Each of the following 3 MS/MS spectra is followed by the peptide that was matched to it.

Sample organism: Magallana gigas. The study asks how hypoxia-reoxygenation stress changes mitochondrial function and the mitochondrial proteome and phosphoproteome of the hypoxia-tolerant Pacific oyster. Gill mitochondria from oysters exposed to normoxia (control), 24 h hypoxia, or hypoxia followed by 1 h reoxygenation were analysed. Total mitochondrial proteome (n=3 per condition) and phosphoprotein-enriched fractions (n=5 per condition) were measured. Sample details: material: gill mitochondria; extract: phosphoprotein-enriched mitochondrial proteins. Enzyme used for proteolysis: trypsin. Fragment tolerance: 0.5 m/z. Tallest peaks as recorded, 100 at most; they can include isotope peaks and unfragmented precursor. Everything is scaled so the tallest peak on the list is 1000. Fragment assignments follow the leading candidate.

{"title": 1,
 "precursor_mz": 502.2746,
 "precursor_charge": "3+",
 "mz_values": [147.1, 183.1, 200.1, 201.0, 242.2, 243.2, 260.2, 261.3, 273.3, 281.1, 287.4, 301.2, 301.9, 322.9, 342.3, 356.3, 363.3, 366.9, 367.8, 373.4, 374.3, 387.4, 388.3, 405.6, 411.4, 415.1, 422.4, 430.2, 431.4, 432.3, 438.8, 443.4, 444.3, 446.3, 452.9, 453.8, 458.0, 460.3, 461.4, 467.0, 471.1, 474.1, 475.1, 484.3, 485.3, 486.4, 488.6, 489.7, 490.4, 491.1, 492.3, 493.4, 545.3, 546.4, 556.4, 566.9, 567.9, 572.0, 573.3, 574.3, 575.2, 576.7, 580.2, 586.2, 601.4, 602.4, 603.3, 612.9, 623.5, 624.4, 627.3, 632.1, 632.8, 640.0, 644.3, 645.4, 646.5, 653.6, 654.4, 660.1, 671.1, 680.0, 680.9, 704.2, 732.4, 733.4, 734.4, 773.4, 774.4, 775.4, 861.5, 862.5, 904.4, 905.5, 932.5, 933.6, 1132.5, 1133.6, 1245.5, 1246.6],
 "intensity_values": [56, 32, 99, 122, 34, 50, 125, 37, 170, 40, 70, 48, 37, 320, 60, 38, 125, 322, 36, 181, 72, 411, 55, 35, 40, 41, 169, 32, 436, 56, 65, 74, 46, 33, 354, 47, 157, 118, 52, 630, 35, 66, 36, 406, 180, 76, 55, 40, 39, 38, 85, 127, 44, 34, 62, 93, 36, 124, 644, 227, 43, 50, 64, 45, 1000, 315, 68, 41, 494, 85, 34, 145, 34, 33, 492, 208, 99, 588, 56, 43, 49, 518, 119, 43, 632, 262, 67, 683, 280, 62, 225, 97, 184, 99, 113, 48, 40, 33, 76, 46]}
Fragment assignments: 147.1 (y1+ +K); 260.2 (y2+ +L); 373.4 (y3+ +L); 601.4 (y5+ +VE); 732.4 (y6+ +M); 366.9 (y6++); 861.5 (y7+ +E); 431.4 (y7++); 932.5 (y8+ +A); 467.0 (y8++); 572.0 (y10++ +PI); 653.6 (y11++ +Y); 200.1 (b2+ +AQ); 363.3 (b3+ +Y); 460.3 (b4+ +P); 573.3 (b5+ +I); 644.3 (b6+ +A); 322.9 (b6++); 773.4 (b7+ +E); 387.4 (b7++); 904.4 (b8+ +M); 452.9 (b8++); 1132.5 (b10+ +VE); 566.9 (b10++); 1245.5 (b11+ +L); 623.5 (b11++); 680.0 (b12++ +L); 242.2 (y2-H2O+); 484.3 (y4-H2O+); 422.4 (y7-H2O++); 183.1 (b2-NH3+); 627.3 (b6-NH3+); 493.4 (b9-H2O++); 574.3 (b5+ 13C); 602.4 (y5+ 13C); 645.4 (b6+ 13C); 733.4 (y6+ 13C); 774.4 (b7+ 13C); 862.5 (y7+ 13C); 905.5 (b8+ 13C); 933.6 (y8+ 13C); 1133.6 (b10+ 13C); 1246.6 (b11+ 13C)
Rank 1: AQYPIAEMVELLK (prob. 99%)
Elemental formula: C69H113N15O20S
Bond coverage: 10 of 12
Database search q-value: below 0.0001

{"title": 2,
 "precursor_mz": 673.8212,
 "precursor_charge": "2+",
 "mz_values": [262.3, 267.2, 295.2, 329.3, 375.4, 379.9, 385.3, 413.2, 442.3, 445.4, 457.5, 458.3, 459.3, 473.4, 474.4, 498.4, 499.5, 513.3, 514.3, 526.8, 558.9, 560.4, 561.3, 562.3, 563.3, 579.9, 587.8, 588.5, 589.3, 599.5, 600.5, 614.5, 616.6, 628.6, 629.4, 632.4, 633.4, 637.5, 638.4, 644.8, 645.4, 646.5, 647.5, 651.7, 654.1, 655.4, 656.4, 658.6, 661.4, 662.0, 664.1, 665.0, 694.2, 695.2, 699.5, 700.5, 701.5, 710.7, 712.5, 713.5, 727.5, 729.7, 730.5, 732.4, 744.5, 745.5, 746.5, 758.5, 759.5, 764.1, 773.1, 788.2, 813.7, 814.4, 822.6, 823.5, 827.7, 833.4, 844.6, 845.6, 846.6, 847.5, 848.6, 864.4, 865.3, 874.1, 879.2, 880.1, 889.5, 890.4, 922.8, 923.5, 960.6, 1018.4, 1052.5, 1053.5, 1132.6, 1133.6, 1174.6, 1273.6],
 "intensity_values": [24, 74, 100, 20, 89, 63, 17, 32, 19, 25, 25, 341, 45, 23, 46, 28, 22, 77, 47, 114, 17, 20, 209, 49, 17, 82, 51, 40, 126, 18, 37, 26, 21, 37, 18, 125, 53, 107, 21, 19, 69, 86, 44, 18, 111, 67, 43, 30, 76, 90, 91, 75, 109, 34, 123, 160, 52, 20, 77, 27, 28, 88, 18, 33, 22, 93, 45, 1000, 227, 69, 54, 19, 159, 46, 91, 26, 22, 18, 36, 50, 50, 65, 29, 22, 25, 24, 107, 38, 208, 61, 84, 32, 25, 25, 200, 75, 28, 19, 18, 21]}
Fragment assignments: 329.3 (y3+ +GPR); 661.4 (y6+ +FGQ); 758.5 (y7+ +P); 889.5 (y8+ +M); 1052.5 (y9+ +Y); 526.8 (y9++); 295.2 (b2+ +FF); 458.3 (b3+ +Y); 589.3 (b4+ +M); 833.4 (b6+ +PF); 1018.4 (b8+ +GQ); 267.2 (a2+); 561.3 (a4+); 459.3 (b3+ 13C); 759.5 (y7+ 13C); 1053.5 (y9+ 13C)
Rank 1: FFYMPFGQGPR (prob. 99%)
Elemental formula: C66H87N15O14S
Bond coverage: 6 of 10
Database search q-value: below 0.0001

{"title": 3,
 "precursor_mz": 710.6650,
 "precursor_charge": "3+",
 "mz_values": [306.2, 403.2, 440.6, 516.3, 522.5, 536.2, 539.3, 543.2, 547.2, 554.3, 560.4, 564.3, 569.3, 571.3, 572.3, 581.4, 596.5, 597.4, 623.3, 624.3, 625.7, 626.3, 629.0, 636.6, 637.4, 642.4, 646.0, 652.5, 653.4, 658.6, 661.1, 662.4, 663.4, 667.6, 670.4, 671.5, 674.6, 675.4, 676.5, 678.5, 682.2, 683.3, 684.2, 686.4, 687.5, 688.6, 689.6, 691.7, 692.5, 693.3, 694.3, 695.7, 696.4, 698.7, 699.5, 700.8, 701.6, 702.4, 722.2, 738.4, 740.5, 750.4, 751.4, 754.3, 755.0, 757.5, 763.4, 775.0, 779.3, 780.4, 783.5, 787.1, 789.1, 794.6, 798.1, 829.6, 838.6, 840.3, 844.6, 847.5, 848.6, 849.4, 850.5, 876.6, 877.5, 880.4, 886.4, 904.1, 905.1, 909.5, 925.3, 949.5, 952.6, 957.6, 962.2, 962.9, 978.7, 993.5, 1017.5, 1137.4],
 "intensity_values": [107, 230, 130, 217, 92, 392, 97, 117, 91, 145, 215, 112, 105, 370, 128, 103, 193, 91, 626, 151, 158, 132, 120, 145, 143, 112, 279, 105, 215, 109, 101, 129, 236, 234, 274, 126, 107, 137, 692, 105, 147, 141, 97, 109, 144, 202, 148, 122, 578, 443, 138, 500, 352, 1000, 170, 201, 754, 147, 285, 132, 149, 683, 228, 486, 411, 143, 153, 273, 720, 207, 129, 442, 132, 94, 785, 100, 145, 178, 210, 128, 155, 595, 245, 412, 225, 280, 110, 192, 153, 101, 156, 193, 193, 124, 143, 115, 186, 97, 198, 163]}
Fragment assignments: 306.2 (y2+ +MR); 536.2 (y4+ +DD); 623.3 (y5+ +S); 722.2 (y6+ +V); 779.3 (y7+ +G); 880.4 (y8+ +T); 993.5 (y9+ +L); 646.0 (y12++ +PTV); 564.3 (b6+); 840.3 (b8+ +FE); 569.3 (b11++ +PTV); 676.5 (b13++ +LT); 754.3 (b15++ +GV); 798.1 (b16++ +S); 978.7 (b19++ +DDM); 547.2 (b6-NH3+ or y10++); 624.3 (y5+ 13C); 780.4 (y7+ 13C)
Rank 1: STGGNFFEPTVLTGVSDDMR (prob. 99%)
Elemental formula: C91H140N24O33S
Bond coverage: 10 of 19
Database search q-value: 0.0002
Protein: Succinate-semialdehyde dehydrogenase, mitochondrial (CGI_10008392, K1PV02)
Protein positions: 581-600